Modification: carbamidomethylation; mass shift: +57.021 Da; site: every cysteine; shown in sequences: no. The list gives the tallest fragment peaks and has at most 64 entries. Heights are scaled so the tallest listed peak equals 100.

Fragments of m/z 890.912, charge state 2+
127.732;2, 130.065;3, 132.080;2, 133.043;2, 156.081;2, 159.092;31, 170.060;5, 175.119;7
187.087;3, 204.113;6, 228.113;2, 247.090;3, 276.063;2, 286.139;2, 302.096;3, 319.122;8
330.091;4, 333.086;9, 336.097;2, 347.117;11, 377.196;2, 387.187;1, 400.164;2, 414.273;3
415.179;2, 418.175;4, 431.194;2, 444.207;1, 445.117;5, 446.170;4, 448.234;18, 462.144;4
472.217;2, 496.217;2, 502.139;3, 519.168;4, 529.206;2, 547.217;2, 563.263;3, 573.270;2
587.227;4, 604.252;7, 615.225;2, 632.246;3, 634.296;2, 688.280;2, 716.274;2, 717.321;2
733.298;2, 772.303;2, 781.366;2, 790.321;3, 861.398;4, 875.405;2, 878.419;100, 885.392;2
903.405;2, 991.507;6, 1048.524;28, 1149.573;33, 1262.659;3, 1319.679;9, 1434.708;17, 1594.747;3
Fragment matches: 878.419 -> y8, 1149.573 -> y11, 159.092 -> Imm-W, 1048.524 -> y10, 448.234 -> y4, 1434.708 -> y14, 347.117 -> b2, 333.086 -> int(CDG), 1319.679 -> y13, 319.122 -> a2, 175.119 -> y1, 604.252 -> a5, 991.507 -> y9, 446.170 -> int(CDGL), 462.144 -> b3, 519.168 -> b4, 861.398 -> y8-NH3, 1262.659 -> y12, 632.246 -> b5, 563.263 -> y5, 790.321 -> b7, 1594.747 -> y15, 276.063 -> int(CD), 772.303 -> b7-H2O, 903.405 -> b8, 781.366 -> y7, 634.296 -> y6, 885.392 -> b8-H2O, 875.405 -> a8, 573.270 -> int(PFADAA), 286.139 -> int(DGL), 133.043 -> Imm-C(cam), 431.194 -> int(PFAD), 733.298 -> b6, 377.196 -> y3, 387.187 -> int(DGLT)
Interpretation: WCDGLTGIPFADAAMR
P(correct): 99%
Runners-up: none found
Modified residues: only the fixed ones
Backbone bonds with an ion: 14 of 15
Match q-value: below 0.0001
Protein: DNA photolyase, putative (LtaPh_0903600, A0A640K9A1)
Position in protein: 829-844
Observed mass: 1779.809 Da

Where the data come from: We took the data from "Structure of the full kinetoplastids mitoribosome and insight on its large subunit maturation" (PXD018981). The study covers Leishmania tarentolae and Trypanosoma cruzi cruzi. The proteins had been digested by trypsin. Instrument: Q Exactive; fragmentation: HCD.